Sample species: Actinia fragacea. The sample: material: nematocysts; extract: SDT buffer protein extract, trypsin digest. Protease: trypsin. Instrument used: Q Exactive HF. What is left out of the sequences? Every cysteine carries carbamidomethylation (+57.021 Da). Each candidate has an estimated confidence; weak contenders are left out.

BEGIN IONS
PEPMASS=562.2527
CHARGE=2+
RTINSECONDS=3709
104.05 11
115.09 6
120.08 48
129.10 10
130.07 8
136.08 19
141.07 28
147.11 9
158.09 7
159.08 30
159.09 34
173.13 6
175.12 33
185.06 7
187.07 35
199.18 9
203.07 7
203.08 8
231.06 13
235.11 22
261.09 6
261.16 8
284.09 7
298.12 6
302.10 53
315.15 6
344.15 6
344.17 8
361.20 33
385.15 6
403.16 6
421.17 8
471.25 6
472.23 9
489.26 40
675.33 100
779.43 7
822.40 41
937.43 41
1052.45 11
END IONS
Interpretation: ADDFWQWR [secure, 99%]
Mods: none; Monoisotopic mass: 1122.4883 Da; Precursor error: +2.3 ppm; Intensity explained: 74%; Backbone bonds with an ion: 7 of 7; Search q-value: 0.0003; Protein match: von Willebrand factor D and EGF domain-containing protein-like (LOC116305156, A0A6P8IUZ9); Location: 487-494; Neutral mass: 1122.491 Da; Stretches of unproven order: none
Peak labels:
  675.33 y4
  302.10 b3
  120.08 Imm-F
  822.40 y5
  937.43 y6
  489.26 y3
  187.07 b2
  159.09 Imm-W
  361.20 y2
  175.12 y1
  159.08 a2
  231.06 internal DD
  1052.45 y7
  472.23 y3-NH3
  344.17 y2-NH3
  158.09 y1-NH3
  203.07 internal DD-CO
  284.09 b3-H2O
  471.25 y3-H2O
  315.15 internal WQ